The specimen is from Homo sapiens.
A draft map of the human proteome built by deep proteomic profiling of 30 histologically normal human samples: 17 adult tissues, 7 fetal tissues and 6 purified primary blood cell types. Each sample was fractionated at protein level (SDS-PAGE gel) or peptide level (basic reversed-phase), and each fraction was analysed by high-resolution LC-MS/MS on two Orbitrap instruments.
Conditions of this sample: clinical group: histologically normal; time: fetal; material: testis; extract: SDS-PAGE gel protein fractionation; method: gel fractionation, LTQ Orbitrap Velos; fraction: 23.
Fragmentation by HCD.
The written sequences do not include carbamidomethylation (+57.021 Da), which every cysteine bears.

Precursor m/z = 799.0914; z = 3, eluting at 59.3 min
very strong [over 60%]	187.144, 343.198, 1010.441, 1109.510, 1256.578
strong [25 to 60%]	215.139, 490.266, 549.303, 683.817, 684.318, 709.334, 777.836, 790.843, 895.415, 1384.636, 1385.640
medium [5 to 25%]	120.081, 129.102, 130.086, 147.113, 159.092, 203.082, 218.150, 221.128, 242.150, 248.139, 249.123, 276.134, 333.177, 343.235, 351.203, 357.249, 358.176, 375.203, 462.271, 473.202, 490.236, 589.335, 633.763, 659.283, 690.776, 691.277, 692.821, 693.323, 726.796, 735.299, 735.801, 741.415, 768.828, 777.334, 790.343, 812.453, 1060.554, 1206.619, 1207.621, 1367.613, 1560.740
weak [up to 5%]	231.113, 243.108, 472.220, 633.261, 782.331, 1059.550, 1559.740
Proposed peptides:
- (ac)-AAIKTKRSIQFVDWCPTGFK (prob. 90%)
Mods: acetylation on the N-terminus | Elemental formula: C110H171N29O29S | Calculated monoisotopic mass: 2394.2518 Da | Error: +0.2 ppm | Share of listed intensity explained: 54% | Residues whose order the peaks leave open: A1-I9, P16-T17, G18-F19
Annotation:
- imm. F, 120.081
- y1-H2O, 129.102
- y1-NH3, 130.086
- y1, 147.113
- imm. W, 159.092
- internal-IQ, 242.150
- internal-QF-CO, 248.139
- internal-QF, 276.134
- internal-IKT, 343.235
- y3, 351.203
- internal-QFV, 375.203
- y5, 549.303
- y11-H2O++, 683.817
- y11-H2O++ isotope, 684.318
- y11++, 692.821
- y11++ isotope, 693.323
- y6, 709.334
- y7, 895.415
- y8, 1010.441
- y9, 1109.510
- y10, 1256.578
- y11-NH3, 1367.613
- y11, 1384.636
- y11 isotope, 1385.640